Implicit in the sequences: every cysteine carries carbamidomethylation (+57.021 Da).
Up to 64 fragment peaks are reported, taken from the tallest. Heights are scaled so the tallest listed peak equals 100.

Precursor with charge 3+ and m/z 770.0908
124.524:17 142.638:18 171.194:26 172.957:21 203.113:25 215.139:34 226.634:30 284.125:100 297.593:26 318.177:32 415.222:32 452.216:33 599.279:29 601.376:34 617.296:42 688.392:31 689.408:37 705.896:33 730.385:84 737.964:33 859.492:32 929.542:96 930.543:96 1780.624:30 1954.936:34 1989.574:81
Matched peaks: y3 +GNK at 318.177; y6 +AVL at 601.376; y7 +S at 688.392; y10 +AAV at 929.542; y15++ at 705.896; b2 +TL at 215.139; b4 +EA at 415.222; b6 +MA at 617.296; b7 +L at 730.385; b6-H2O at 599.279; int(PAD) at 284.125; int(PAPAD) at 452.216; y10 iso1 at 930.543
Interpretation: TLEAMALPAPADVVAAVSAVLGNK (90%)
Precursor mass error: -0.1 ppm
Matched intensity: 62%
From protein: Pyruvate dehydrogenase E1 component subunit beta (LOC113496524, A0A7E5VTA1)
Location: 337-360
Species: Trichoplusia ni
Measured neutral mass: 2307.251 Da
Order not shown by the fragments: T1-L2, E3-A4, M5-A6, P8-A9, P10-V14, A15-V17, A19-L21, G22-K24

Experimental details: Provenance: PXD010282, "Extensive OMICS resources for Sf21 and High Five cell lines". The study's record names Spodoptera frugiperda and Trichoplusia ni. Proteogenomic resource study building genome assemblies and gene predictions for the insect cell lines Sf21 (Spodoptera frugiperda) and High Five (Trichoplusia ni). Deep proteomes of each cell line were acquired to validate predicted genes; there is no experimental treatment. Experimental condition: strain: High Five; material: cells; extract: tryptic peptides, high pH reversed-phase prefractionated; method: MaxQuant Andromeda peak list, HCD FTMS. Proteolytic enzyme: trypsin. Peaks come from MaxQuant's processed lists, in which most multiply charged fragments are given as 1+.